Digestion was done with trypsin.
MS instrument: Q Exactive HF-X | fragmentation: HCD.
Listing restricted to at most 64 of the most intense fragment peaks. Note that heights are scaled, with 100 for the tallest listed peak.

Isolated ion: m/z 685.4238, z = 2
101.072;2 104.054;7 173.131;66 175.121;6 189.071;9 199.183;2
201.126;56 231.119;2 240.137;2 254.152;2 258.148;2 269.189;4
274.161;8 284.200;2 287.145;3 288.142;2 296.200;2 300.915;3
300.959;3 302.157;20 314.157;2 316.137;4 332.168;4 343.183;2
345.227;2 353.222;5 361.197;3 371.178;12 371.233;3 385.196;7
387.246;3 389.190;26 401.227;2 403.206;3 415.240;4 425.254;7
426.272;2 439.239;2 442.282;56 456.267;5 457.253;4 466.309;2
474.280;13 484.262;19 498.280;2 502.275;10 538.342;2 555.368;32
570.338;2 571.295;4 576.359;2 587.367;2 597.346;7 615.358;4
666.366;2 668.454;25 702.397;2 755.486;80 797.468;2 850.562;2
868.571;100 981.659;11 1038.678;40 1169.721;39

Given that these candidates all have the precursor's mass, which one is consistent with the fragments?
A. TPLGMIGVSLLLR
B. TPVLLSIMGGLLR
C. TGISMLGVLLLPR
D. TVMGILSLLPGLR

Select D (TVMGILSLLPGLR). Matched b and y ions: 1 for A, 1 for B, 1 for C and 16 for D.

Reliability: almost certain
Identified fragments:
104.05 → Imm-M
173.13 → a2
175.12 → y1
189.07 → internal MG
201.13 → b2
231.12 → internal VM
284.20 → internal GIL
288.14 → internal VMG
302.16 → internal MGI
314.16 → b3-H2O
332.17 → b3
345.23 → y3
361.20 → a4
371.18 → b4-H2O
371.23 → internal GILS
389.19 → b4
401.23 → internal VMGI
415.24 → internal MGIL
425.25 → y4-NH3
426.27 → y8-NH3(2+)
442.28 → y4
474.28 → a5
484.26 → b5-H2O
502.28 → b5
538.34 → y5-NH3
555.37 → y5
576.36 → y11-H2O(2+)
587.37 → a6
597.35 → b6-H2O
615.36 → b6
668.45 → y6
702.40 → b7
755.49 → y7
797.47 → b8-H2O
850.56 → y8-H2O
868.57 → y8
981.66 → y9
1038.68 → y10
1169.72 → y11